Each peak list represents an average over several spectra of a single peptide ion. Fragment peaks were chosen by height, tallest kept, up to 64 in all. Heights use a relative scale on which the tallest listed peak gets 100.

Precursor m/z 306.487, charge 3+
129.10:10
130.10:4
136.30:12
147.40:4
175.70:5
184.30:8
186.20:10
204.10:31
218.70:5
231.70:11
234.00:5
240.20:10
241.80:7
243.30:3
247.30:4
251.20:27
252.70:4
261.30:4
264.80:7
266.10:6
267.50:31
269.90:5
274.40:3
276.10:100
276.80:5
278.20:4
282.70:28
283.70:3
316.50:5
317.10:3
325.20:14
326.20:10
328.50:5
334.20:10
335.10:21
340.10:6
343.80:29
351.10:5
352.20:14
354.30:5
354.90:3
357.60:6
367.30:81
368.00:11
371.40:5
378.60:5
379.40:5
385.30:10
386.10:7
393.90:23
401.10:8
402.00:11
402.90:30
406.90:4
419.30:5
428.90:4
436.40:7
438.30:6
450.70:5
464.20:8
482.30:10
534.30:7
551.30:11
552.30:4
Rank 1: LHQGDYGK
Probability: 99%
Next best: nothing close
PTMs: none; Calculated mass: 916.4403 Da; Bonds covered: 5 of 7; Protein: 1-(5-phosphoribosyl)-5-[(5-phosphoribosylamino)methylideneamino] imidazole-4-carboxamide isomerase (hisA, P10371); Protein positions: 16-23; Residues the ladder does not order: Q3-G4, G7-K8
Peak labels:
276.10,b5 2+
367.30,y3
204.10,y2
402.90,y7 2+
251.20,b2
393.90,y7-H2O 2+
325.20,y6-H2O 2+
551.30,b5
129.10,y1-H2O
186.20,y2-H2O
482.30,y4
334.20,y6 2+
552.30,b5 M+1

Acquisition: Species sampled: Escherichia coli. MS2 fragmentation method: CID. Fragment masses are of low resolution, good to about 0.5 m/z.